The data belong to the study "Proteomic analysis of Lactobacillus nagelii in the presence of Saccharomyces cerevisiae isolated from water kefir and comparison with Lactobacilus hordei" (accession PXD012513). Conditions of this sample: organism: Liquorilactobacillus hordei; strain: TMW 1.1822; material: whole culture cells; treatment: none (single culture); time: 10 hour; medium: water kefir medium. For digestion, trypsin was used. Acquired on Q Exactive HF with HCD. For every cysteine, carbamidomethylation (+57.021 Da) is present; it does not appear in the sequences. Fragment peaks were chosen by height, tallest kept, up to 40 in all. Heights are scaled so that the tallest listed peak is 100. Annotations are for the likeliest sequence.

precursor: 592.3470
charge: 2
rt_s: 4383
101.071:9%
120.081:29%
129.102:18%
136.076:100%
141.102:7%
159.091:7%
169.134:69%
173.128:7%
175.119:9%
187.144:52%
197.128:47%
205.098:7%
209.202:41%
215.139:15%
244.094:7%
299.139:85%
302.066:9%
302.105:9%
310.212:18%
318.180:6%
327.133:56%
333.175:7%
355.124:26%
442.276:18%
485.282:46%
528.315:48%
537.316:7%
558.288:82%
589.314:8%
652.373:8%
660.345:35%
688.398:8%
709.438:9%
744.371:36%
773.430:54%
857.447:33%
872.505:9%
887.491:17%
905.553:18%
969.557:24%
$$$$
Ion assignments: 175.119 y1+ +R; 442.276 y4+ +PAV; 589.314 y5+ +M[Oxidation]; 660.345 y6+ +A; 773.430 y7+ +L; 872.505 y8+ +V; 969.557 y9+ +P; 485.282 y9++; 215.139 b2+ +TL; 709.438 y7-CH4SO+; 905.553 y9-CH4SO+; 197.128 b2-H2O+; 187.144 a2+; 310.212 internal LPV
Best hit: TLPVLAM[Oxidation]PAVR, high
Modifications: oxidation on M7
Theoretical neutral mass: 1182.6795 Da
Precursor mass error: -0.0 ppm
Protein: Dihydrolipoamide acetyltransferase component of pyruvate dehydrogenase complex (BSQ49_00275, A0A3Q8C899)
Position in protein: 137-147
Organism: Liquorilactobacillus hordei